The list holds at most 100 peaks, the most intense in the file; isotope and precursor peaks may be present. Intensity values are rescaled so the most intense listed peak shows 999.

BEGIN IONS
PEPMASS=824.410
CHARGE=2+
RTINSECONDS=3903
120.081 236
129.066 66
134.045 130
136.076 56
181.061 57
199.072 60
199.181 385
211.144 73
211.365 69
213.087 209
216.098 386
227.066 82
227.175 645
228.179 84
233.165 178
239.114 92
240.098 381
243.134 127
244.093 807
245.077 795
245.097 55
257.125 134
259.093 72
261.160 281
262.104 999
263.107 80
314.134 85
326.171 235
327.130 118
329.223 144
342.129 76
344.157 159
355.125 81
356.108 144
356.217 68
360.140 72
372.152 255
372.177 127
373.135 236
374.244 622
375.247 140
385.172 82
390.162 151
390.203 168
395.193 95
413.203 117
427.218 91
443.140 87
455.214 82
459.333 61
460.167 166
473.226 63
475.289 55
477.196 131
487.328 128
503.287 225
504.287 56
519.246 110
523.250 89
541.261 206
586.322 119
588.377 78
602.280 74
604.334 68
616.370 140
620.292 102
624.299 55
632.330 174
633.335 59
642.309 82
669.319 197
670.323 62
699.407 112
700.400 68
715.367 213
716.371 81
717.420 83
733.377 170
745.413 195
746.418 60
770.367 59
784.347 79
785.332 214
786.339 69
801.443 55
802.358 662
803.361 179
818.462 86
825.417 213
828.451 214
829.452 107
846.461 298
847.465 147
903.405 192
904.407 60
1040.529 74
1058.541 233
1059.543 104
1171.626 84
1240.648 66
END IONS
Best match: ILFLEETPDLSQQD (prob. 99%)
Mods: none
Molecular formula: C73H114N16O27
Calculated mass: 1646.8039 Da
Share of listed intensity explained: 78%
Backbone bonds with an ion: 11 of 13
Protein: Bacterial ferritin (bfrA, P24602)
Protein positions: 62-75
Taxon: Synechocystis sp.
Neutral mass: 1646.805 Da
Peptide ends: one end was not made by the enzyme
Order taken from the database: P8-D9
Labelled peaks: 134.045 (y1); 262.104 (y2); 390.162 (y3); 477.196 (y4); 802.358 (y7); 903.405 (y8); 227.175 (b2); 374.244 (b3); 487.328 (b4); 616.370 (b5); 745.413 (b6); 846.461 (b7); 1058.541 (b9); 1171.626 (b10); 244.093 (y2-H2O); 245.077 (y2-NH3); 372.152 (y3-H2O); 373.135 (y3-NH3); 460.167 (y4-NH3); 784.347 (y7-H2O); 785.332 (y7-NH3); 828.451 (b7-H2O); 1040.529 (b9-H2O); 1240.648 (b11-H2O); 199.181 (a2); 459.333 (a4); 588.377 (a5); 717.420 (a6); 818.462 (a7); 213.087 (int. PD); 216.098 (int. SQ); 233.165 (int. LF-CO); 243.134 (int. LE); 257.125 (int. QQ); 259.093 (int. EE); 261.160 (int. LF); 314.134 (int. TPD); 326.171 (int. PDL); 342.129 (int. EET-H2O); 344.157 (int. SQQ); 360.140 (int. EET); 372.177 (int. LEE); 390.203 (int. FLE); 413.203 (int. PDLS); 427.218 (int. TPDL); 473.226 (int. LEET); 503.287 (int. LFLE); 519.246 (int. FLEE); 541.261 (int. PDLSQ); 669.319 (int. PDLSQQ); 120.081 (imm F); 228.179 (b2 iso1); 245.097 (y2-H2O iso1); 263.107 (y2 iso1); 375.247 (b3 iso1); 504.287 (int. LFLE iso1); 670.323 (int. PDLSQQ iso1); 746.418 (b6 iso1); 786.339 (y7-NH3 iso1); 803.361 (y7 iso1); 829.452 (b7-H2O iso1); 847.465 (b7 iso1); 904.407 (y8 iso1); 1059.543 (b9 iso1)

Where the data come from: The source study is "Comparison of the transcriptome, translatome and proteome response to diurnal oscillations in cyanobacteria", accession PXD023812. The material is from Synechocystis sp. PCC 6803 substr. GT-I. Cleaved with trypsin. Spectra were recorded on Q Exactive HF using HCD fragmentation.